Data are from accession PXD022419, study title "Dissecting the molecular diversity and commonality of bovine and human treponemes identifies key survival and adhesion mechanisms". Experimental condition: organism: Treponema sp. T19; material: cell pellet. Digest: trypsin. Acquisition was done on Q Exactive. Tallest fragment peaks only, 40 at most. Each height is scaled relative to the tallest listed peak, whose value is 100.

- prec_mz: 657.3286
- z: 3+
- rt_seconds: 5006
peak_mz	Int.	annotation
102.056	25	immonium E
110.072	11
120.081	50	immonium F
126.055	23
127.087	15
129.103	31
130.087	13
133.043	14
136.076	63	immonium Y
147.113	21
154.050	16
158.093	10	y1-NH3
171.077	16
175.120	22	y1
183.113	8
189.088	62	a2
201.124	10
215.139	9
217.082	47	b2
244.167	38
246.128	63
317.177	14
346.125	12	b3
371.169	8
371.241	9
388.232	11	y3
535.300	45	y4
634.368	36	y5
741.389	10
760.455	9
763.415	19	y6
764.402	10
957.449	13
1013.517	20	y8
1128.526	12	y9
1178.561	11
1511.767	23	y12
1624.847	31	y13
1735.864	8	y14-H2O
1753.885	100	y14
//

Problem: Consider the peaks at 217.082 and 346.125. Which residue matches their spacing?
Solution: That is a gap of 129.043, so it matches glutamate (E) (residue mass 129.043).

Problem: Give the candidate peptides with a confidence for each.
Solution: SEEINRIDSYEVFNVR
Reliability: 0.99

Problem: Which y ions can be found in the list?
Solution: y1, y3, y4, y5, y6, y8, y9, y12, y13 and y14.

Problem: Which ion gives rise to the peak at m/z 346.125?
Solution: m/z 346.125 = b3; the first 3 residues (SEE), charge 1+.